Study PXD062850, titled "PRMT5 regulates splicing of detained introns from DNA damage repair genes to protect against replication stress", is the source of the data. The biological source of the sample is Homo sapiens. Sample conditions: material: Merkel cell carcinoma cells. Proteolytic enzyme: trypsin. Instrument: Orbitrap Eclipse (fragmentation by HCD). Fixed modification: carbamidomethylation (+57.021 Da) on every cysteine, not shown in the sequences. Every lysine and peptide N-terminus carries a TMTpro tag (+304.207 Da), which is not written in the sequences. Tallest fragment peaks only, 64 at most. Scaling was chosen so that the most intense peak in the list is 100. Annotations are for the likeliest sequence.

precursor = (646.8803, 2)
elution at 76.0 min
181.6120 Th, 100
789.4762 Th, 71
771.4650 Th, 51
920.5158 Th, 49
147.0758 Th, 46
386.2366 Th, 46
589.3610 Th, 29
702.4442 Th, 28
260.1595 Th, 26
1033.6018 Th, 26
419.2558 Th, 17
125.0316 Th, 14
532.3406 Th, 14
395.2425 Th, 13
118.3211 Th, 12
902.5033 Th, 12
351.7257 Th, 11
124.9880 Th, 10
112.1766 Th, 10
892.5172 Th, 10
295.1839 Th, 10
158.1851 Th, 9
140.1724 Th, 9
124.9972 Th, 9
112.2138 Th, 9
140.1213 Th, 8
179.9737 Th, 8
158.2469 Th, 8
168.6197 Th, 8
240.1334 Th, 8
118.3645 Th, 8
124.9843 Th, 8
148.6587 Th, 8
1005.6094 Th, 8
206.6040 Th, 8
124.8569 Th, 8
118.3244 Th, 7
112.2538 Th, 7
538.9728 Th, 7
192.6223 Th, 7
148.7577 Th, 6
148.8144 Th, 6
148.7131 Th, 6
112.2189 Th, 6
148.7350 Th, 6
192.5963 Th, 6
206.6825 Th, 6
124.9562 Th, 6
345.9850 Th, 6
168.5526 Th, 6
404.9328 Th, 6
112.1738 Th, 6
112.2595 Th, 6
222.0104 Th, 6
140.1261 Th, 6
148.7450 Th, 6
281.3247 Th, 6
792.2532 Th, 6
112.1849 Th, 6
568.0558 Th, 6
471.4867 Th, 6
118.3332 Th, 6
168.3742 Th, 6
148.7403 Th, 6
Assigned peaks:
mz,ion
147.0758,y1
260.1595,y2
419.2558,b1
532.3406,b2
589.3610,b3
702.4442,b4
771.4650,b5-H2O
789.4762,b5
892.5172,a6
902.5033,b6-H2O
920.5158,b6
1005.6094,a7
1033.6018,b7
Possible identities: {"NLGLSMLLQ": "confident"}
Chemical formula: C51[13C]7H102N12[15N]2O16S | Error: -2.6 ppm | Bond coverage: 8 of 8